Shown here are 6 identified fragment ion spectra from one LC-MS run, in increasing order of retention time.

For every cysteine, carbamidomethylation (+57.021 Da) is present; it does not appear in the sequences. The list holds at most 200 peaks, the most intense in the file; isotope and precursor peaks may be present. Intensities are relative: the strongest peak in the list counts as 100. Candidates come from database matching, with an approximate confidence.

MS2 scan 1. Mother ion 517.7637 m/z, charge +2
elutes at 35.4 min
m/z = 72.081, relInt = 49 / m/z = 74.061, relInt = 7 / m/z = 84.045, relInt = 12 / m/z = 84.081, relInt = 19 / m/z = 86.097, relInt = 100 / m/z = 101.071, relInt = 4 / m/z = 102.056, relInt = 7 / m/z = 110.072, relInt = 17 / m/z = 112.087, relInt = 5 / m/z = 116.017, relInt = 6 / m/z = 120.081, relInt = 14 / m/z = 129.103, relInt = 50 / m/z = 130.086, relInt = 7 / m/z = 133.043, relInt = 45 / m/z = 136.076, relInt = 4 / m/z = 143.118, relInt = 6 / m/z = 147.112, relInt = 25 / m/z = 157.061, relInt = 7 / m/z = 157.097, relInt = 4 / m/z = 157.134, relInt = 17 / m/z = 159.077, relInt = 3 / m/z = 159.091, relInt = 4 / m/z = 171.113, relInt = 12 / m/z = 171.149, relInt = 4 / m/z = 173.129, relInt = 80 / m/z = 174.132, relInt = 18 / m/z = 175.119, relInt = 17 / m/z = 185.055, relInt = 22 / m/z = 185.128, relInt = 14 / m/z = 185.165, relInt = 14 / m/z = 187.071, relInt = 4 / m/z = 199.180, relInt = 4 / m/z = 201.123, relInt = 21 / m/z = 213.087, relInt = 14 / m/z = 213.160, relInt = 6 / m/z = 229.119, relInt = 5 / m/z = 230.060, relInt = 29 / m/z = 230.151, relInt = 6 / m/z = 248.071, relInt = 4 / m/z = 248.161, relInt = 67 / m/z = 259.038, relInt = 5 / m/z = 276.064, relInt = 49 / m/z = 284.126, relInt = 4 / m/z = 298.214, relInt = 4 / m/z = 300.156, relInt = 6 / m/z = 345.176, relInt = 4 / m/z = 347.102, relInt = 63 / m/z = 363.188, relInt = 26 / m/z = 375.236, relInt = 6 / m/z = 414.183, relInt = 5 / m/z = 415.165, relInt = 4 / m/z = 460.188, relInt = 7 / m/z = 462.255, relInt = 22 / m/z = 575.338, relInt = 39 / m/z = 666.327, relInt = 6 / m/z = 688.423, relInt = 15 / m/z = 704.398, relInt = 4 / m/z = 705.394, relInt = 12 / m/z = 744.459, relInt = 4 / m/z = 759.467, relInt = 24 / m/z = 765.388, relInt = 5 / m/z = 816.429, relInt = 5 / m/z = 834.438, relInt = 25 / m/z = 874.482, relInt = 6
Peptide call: CDALLVDTK
Match probability: 0.99
Chemical formula: C43H75N11O16S | Error: +1.4 ppm | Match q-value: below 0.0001
Peaks accounted for: 72.081 is Imm-V; 74.061 is Imm-T; 84.081 is Imm-K-NH3; 86.097 is Imm-L/I; 129.103 is y1-H2O; 130.086 is y1-NH3; 133.043 is a1; 147.112 is y1; 157.134 is internal-AL-CO; 159.077 is internal-DA-CO; 185.128 is internal-AL; 185.165 is internal-LV-CO; 187.071 is internal-DA; 213.160 is internal-LV; 230.151 is y2-H2O; 248.071 is a2; 248.161 is y2; 276.064 is b2; 298.214 is internal-ALL; 300.156 is internal-DAL; 345.176 is y3-H2O; 347.102 is b3; 363.188 is y3; 460.188 is b4; 462.255 is y4; 575.338 is y5; 688.423 is y6; 759.467 is y7; 874.482 is y8

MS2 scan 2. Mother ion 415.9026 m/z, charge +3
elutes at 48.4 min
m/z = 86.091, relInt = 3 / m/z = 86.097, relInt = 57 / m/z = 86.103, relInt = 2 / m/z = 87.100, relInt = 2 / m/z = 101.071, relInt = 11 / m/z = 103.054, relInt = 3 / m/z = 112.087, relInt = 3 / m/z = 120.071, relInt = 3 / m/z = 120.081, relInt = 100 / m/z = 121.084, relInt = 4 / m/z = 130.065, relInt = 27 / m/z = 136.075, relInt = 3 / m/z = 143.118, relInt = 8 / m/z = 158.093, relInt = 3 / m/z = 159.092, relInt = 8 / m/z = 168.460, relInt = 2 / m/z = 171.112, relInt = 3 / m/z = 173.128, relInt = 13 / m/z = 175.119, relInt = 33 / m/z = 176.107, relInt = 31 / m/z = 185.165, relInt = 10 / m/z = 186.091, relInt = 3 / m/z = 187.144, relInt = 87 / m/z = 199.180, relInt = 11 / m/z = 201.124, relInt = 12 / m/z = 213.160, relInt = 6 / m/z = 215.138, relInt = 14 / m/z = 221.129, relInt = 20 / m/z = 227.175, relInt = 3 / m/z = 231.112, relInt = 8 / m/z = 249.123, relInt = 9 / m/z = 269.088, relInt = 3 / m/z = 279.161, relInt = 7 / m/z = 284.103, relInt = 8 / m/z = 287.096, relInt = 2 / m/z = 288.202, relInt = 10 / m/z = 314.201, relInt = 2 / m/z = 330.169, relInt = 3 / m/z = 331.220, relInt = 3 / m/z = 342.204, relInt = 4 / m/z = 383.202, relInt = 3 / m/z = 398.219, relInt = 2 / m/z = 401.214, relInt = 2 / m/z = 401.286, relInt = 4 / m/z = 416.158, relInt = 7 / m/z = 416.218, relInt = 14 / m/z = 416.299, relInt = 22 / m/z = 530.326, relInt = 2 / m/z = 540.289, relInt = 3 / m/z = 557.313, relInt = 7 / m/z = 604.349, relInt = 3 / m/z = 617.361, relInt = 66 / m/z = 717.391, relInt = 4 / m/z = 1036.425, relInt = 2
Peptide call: FTVLLDPERR
Match probability: 0.90
Chemical formula: C56H92N16O16 | Error: -1.4 ppm | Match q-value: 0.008
Peaks accounted for: 86.097 is Imm-L/I; 87.100 is Imm-L/I isotope; 112.087 is Imm-R-NH3; 120.081 is Imm-F; 121.084 is Imm-F isotope; 158.093 is y1-NH3; 175.119 is y1; 221.129 is a2; 231.112 is b2-H2O; 249.123 is b2; 279.161 is y4++; 331.220 is y2; 342.204 is internal-LLD; 383.202 is internal-PER; 540.289 is y4-NH3; 557.313 is y4

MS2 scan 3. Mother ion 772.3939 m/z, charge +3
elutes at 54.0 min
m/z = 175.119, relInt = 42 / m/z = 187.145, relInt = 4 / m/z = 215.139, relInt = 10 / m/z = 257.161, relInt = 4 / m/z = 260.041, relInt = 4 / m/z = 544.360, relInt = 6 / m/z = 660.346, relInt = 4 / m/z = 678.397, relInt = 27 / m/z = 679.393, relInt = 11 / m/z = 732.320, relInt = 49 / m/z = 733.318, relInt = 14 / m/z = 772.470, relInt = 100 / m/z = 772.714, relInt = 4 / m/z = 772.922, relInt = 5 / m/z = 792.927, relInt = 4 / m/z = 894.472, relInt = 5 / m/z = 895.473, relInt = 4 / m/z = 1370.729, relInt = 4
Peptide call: RTETEDGRVYTLTDTVGFVR
Match probability: 0.90
Chemical formula: C99H159N29O35 | Error: +2.0 ppm | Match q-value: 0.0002 | From protein: GTPase HflX (hflX, A0AAD3X4J4) | Residues: 323-342
Peaks accounted for: 175.119 is y1; 187.145 is internal-TL-CO; 215.139 is internal-TL; 257.161 is y2-NH3; 678.397 is y6; 732.320 is b6; 733.318 is b6 isotope; 894.472 is y8; 895.473 is y8 isotope; 1370.729 is y12

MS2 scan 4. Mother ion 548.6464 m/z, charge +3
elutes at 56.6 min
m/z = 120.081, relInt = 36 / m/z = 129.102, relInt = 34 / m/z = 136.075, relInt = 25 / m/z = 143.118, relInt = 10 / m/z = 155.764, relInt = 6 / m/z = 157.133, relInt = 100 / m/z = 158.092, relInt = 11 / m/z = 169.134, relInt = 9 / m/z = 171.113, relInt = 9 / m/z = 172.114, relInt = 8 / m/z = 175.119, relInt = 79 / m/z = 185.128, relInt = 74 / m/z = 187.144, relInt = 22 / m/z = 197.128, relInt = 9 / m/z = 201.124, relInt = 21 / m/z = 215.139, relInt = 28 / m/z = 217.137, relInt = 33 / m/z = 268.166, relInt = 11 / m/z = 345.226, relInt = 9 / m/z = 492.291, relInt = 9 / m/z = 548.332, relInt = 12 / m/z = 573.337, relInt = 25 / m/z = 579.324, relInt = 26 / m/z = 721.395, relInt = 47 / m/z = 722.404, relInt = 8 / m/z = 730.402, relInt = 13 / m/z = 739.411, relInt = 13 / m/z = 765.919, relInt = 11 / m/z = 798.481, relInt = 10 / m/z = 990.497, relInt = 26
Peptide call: IATIVRGPDAASFGIR
Match probability: 0.99
Chemical formula: C73H122N22O21 | Error: +1.1 ppm | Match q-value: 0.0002
Peaks accounted for: 120.081 is Imm-F; 143.118 is internal-GI-CO; 157.133 is a2; 158.092 is y1-NH3; 171.113 is internal-GI; 175.119 is y1; 185.128 is b2; 187.144 is internal-TI-CO; 197.128 is internal-TI-H2O; 215.139 is internal-TI; 268.166 is b3-H2O; 345.226 is y3; 492.291 is y4; 579.324 is y5; 721.395 is y7; 722.404 is y7 isotope; 730.402 is y14++; 765.919 is y15++; 990.497 is y10

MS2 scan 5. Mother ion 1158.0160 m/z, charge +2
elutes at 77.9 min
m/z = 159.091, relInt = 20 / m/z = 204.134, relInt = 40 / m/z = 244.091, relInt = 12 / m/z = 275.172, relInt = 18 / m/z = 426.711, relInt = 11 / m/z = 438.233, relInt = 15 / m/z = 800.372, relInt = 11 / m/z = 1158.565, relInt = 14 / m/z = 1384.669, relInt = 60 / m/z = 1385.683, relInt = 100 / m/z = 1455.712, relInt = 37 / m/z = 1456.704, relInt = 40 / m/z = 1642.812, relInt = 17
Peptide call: ENEDWWAPSKDATEAFYAGK
Match probability: 0.90
Chemical formula: C105H143N25O35 | Error: -0.2 ppm | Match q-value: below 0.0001
Peaks accounted for: 159.091 is Imm-W; 204.134 is y2; 244.091 is b2; 275.172 is y3; 438.233 is y4; 1384.669 is y13; 1385.683 is y13 isotope; 1455.712 is y14; 1456.704 is y14 isotope

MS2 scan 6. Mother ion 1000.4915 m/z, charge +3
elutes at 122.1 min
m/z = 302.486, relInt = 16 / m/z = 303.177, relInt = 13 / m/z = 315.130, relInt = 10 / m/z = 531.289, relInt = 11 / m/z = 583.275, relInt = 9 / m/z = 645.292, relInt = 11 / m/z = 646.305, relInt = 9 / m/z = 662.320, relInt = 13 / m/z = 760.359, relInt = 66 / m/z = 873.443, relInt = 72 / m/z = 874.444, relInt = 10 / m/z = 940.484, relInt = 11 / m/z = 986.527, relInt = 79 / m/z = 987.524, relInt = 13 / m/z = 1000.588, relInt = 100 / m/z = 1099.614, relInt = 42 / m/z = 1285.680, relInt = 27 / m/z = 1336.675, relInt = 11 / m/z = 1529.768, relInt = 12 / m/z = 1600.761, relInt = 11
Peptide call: STLM[Oxidation]NVLYGLYQADEGEILLNDEVQR
Match probability: 0.90
Chemical formula: C130H207N33O46S | Error: -2.2 ppm | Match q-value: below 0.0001
Peaks accounted for: 303.177 is y2; 315.130 is internal-QAD; 531.289 is y4; 645.292 is b6-NH3; 662.320 is b6; 760.359 is y6; 873.443 is y7; 874.444 is y7 isotope; 986.527 is y8; 987.524 is y8 isotope; 1099.614 is y9; 1285.680 is y11; 1529.768 is y13; 1600.761 is y14

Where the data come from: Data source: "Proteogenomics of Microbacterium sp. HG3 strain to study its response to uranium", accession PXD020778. The sample analysed here came from Microbacterium sp. The study examines the proteome of Microbacterium sp. HG3 exposed to 10 µM uranyl nitrate compared with unexposed control cultures. Samples were taken 30 min, 4 h and 24 h after exposure, and spectra were searched against a protein database derived from the strain's complete genome. Experimental condition: strain: HG3. Proteolysis was carried out with trypsin. What were the spectra measured on? Q Exactive HF.